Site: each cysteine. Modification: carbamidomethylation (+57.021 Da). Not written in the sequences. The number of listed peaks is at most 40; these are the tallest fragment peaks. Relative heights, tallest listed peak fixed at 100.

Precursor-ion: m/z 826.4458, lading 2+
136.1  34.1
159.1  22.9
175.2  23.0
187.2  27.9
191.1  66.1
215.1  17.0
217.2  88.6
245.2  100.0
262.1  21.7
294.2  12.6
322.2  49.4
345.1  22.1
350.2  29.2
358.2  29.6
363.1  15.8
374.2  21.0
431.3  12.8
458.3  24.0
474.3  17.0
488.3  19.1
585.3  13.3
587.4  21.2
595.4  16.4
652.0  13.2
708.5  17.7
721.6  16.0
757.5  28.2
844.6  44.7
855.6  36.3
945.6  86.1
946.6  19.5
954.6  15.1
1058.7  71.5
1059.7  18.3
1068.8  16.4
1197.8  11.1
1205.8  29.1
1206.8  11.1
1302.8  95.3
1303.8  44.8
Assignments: {"y1": 175.2, "y4": 474.3, "y5": 587.4, "y7": 757.5, "y8": 844.6, "y9": 945.6, "y10": 1058.7, "y11": 1205.8, "y12": 1302.8, "y12^2+": 652.0, "b2": 350.2, "a2": 322.2, "W immonium": 159.1, "y9 M+1": 946.6, "y10 M+1": 1059.7, "y11 M+1": 1206.8, "y12 M+1": 1303.8}
Assignment: YWPFLTSGLLGLER
Probability correct: 99%
Formula: C80H118N18O20
Theoretical neutral mass: 1650.8770 Da
Bond coverage: 9 of 13

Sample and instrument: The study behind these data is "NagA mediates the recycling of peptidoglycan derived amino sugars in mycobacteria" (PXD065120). Biological source: Mycolicibacterium smegmatis. Sample details: material: whole cells; medium: Middlebrook 7H9; time: mid-exponential phase (OD600 0.8); genotype: wild type. Cleavage enzyme: trypsin. The instrument used was Orbitrap Fusion. Fragments were measured at unit resolution, so match them within 0.5 m/z.